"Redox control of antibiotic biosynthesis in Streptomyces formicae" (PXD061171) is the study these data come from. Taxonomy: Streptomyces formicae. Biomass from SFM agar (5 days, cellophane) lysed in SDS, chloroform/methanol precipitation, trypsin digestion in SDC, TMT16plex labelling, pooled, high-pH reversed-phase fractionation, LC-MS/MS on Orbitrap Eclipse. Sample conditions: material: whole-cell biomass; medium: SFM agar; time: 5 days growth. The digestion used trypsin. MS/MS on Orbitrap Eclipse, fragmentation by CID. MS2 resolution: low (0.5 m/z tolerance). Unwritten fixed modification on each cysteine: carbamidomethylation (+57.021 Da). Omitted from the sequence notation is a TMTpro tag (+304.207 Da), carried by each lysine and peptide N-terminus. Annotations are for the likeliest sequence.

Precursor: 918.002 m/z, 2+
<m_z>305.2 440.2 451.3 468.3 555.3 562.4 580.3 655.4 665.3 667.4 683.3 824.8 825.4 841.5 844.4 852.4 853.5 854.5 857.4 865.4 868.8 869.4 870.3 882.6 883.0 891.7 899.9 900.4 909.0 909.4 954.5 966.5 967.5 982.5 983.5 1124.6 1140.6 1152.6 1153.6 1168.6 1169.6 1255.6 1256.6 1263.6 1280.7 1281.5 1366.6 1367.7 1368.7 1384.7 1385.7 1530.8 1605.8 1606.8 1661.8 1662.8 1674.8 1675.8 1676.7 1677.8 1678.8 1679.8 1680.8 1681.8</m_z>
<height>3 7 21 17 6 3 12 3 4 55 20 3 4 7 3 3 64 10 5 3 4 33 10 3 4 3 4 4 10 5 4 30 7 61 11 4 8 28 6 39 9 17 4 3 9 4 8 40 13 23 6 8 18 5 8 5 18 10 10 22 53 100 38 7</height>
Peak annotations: 451.3: y1, 580.3: y2, 667.4: y3, 853.5: y4, 966.5: y5, 1152.6: y6, 1280.7: y7, 1367.7: y8, 468.3: b1, 555.3: b2, 683.3: b3, 869.4: b4, 982.5: b5, 1168.6: b6, 1255.6: b7, 1384.7: b8, 562.4: y2-H2O, 1263.6: y7-NH3, 665.3: b3-H2O, 852.4: b4-NH3, 1366.6: b8-H2O, 440.2: a1, 655.4: a3, 841.5: a4, 954.5: a5, 1140.6: a6, 909.0: prec-H2O^2, 854.5: y4 iso1, 870.3: b4 iso1, 967.5: y5 iso1, 983.5: b5 iso1, 1153.6: y6 iso1, 1169.6: b6 iso1, 1256.6: b7 iso1, 1281.5: y7 iso1, 1368.7: y8 iso1, 1385.7: b8 iso1
Interpretation: YSQWLWSEK (secure, 99%)
Modifications: only the fixed ones; Molecular formula: C75[13C]14H129N15[15N]4O22; Calculated monoisotopic mass: 1833.9911 Da; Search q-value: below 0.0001; Organism: Streptomyces formicae; Order not shown by the fragments: none